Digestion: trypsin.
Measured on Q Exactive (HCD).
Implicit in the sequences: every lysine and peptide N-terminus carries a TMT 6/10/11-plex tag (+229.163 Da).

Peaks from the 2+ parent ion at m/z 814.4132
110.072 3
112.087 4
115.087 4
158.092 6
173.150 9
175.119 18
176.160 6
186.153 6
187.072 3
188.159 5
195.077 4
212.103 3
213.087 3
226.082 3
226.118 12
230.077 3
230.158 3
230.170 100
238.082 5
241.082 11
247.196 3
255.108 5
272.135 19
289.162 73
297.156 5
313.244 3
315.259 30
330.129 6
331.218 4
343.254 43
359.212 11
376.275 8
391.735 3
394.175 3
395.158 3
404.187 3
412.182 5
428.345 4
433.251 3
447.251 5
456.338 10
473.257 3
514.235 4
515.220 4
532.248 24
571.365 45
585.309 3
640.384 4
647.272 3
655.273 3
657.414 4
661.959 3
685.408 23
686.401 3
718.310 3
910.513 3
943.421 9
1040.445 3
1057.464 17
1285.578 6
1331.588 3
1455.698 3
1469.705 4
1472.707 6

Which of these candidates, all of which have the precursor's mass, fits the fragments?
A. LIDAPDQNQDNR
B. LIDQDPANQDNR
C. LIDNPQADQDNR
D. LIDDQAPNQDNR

Candidate C, LIDNPQADQDNR.

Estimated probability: 0.99
Fragment matches:
- 175.119: y1 +R
- 289.162: y2 +N
- 404.187: y3 +D
- 532.248: y4 +Q
- 647.272: y5 +D
- 718.310: y6 +A
- 943.421: y8 +PQ
- 1057.464: y9 +N
- 1285.578: y11 +ID
- 343.254: b1 +L
- 456.338: b2 +I
- 571.365: b3 +D
- 685.408: b4 +N
- 910.513: b6 +PQ
- 158.092: y1-NH3
- 272.135: y2-NH3
- 514.235: y4-H2O
- 515.220: y4-NH3
- 1040.445: y9-NH3
- 315.259: a1
- 428.345: a2
- 657.414: a4
- 187.072: AD internal
- 212.103: NP internal
- 226.118: PQ internal
- 230.077: DN internal
- 297.156: PQA internal
- 412.182: PQAD internal
- 112.087: Imm-R-NH3
- 230.170: intact tag